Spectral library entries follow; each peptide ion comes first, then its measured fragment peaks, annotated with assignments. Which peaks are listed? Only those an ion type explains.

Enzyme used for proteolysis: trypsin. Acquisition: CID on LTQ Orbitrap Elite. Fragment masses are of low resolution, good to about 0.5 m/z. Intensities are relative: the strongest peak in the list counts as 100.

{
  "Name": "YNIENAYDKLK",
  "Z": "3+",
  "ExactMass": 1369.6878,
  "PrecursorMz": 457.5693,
  "peaks": [[278.06,13.5,"b2"],[426.24,23.9,"y7++"],[490.81,15.1,"y8++"],[547.40,100.0,"y9++"],[604.47,44.7,"y10++"],[634.40,2.7,"b5"],[666.34,4.3,"y5"]]
}
Assignment confidence: 0.99

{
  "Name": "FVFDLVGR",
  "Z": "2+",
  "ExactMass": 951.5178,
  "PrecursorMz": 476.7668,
  "peaks": [[175.10,1.1,"y1"],[219.09,23.7,"a2"],[232.13,3.9,"y2"],[247.03,18.5,"b2"],[331.17,5.7,"y3"],[353.70,2.7,"y6++"],[394.23,3.8,"b3"],[444.38,3.7,"y4"],[509.24,1.6,"b4"],[559.35,10.8,"y5"],[622.30,5.6,"b5"],[706.44,100.0,"y6"],[707.48,2.1,"y6 M+1"],[721.44,3.7,"b6"]]
}
Assignment confidence: 0.99

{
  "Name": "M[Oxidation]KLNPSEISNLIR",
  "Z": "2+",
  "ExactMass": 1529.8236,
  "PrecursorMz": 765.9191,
  "peaks": [[276.16,6.5,"b2"],[371.26,4.8,"b3-H2O"],[389.28,12.8,"b3"],[390.24,2.2,"b3 M+1"],[486.38,7.2,"b4-NH3"],[503.35,17.6,"b4"],[602.52,11.6,"y5"],[603.50,3.8,"y5 M+1"],[715.61,15.0,"y6"],[716.64,7.3,"y6 M+1"],[816.57,4.9,"b7"],[931.75,8.3,"y8"],[932.61,2.2,"y8 M+1"],[1011.73,3.3,"y9-NH3"],[1028.67,100.0,"y9"],[1029.64,38.5,"y9 M+1"],[1142.70,57.0,"y10"],[1143.75,22.3,"y10 M+1"],[1255.80,21.9,"y11"],[1256.72,12.6,"y11 M+1"],[1356.84,5.6,"b12"]]
}
Assignment confidence: 0.99

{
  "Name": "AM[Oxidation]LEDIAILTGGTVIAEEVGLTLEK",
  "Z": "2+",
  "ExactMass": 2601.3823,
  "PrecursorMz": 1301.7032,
  "peaks": [[490.32,8.6,"y4"],[558.50,6.3,"b5-H2O"],[603.48,12.1,"y5"],[643.39,6.3,"y6-NH3"],[660.50,9.9,"y6"],[689.40,4.5,"b6"],[742.55,8.4,"b7-H2O or y7-NH3"],[759.55,9.2,"y7"],[855.64,6.1,"b8-H2O"],[873.59,23.1,"b8"],[874.54,4.6,"b8 M+1"],[888.59,6.1,"y8"],[986.46,18.4,"b9"],[987.48,6.6,"b9 M+1"],[1017.60,34.9,"y9"],[1018.72,7.3,"y9 M+1"],[1069.64,9.6,"b10-H2O"],[1070.62,15.7,"y10-H2O or b10-NH3"],[1087.76,18.1,"b10"],[1088.79,68.8,"y10"],[1089.78,13.6,"y10 M+1"],[1126.67,12.0,"b11-H2O"],[1144.71,6.6,"b11"],[1145.64,5.5,"b11 M+1"],[1201.83,68.4,"y11"],[1202.76,25.9,"y11 M+1"],[1383.74,24.5,"b14-H2O or y13-H2O"],[1401.89,21.1,"y13 or b14"],[1440.95,8.4,"y14-H2O"],[1458.89,43.4,"y14"],[1459.92,23.0,"y14 M+1"],[1496.85,12.5,"b15-H2O"],[1497.95,15.4,"y15-H2O"],[1514.88,13.4,"b15"],[1515.83,100.0,"y15"],[1516.83,49.3,"y15 M+1"],[1598.90,8.9,"y16-H2O"],[1599.94,8.2,"y16-H2O M+1"],[1616.83,82.8,"y16"],[1617.89,42.6,"y16 M+1"],[1729.97,76.7,"y17"],[1730.95,39.3,"y17 M+1"],[1843.02,17.5,"y18"],[1914.06,15.8,"y19"],[1915.10,18.5,"y19 M+1"],[1943.08,14.4,"b19"]]
}
Assignment confidence: 0.99

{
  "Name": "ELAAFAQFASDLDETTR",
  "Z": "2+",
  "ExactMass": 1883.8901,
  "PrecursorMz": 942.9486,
  "peaks": [[367.27,17.7,"b4-H2O"],[506.37,20.7,"y4"],[532.38,10.4,"b5"],[603.40,14.3,"b6"],[621.37,29.8,"y5"],[731.53,16.9,"b7"],[734.47,52.0,"y6"],[822.08,7.4,"y15++"],[849.51,39.8,"y7"],[850.69,12.2,"y7 M+1"],[878.52,42.2,"b8"],[919.46,12.0,"y8-NH3"],[989.54,10.5,"y9-H2O"],[1007.55,100.0,"y9"],[1151.70,11.9,"b11"],[1154.60,88.2,"y10"],[1246.66,11.7,"b12-H2O"],[1264.73,13.3,"b12"],[1282.67,69.2,"y11"],[1336.65,11.8,"y12-NH3"],[1353.76,57.9,"y12"],[1379.67,16.5,"b13"],[1500.76,29.2,"y13"],[1508.79,8.7,"b14"],[1571.76,8.0,"y14"]]
}
Assignment confidence: 0.99